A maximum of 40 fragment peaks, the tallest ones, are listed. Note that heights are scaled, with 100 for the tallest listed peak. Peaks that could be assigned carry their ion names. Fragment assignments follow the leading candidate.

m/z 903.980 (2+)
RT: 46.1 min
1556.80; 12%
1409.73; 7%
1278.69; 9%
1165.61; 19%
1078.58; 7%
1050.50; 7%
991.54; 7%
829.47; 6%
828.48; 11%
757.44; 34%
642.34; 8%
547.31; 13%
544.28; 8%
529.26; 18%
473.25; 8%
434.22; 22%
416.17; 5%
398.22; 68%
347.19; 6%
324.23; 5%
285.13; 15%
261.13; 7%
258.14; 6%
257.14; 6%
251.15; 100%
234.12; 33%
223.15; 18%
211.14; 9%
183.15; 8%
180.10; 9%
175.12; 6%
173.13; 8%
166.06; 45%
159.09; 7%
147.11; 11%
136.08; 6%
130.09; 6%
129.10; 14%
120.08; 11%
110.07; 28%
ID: not identified

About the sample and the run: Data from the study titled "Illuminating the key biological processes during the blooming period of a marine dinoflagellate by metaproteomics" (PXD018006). The specimen is from Prorocentrum donghaiense. The sample: material: cells (field phytoplankton); setting: coastal sea, dinoflagellate bloom area; extract: tryptic peptides, high-pH reversed-phase fraction. The sample was digested using trypsin. Mass spectrometer: Q Exactive HF. Fragmentation method: HCD.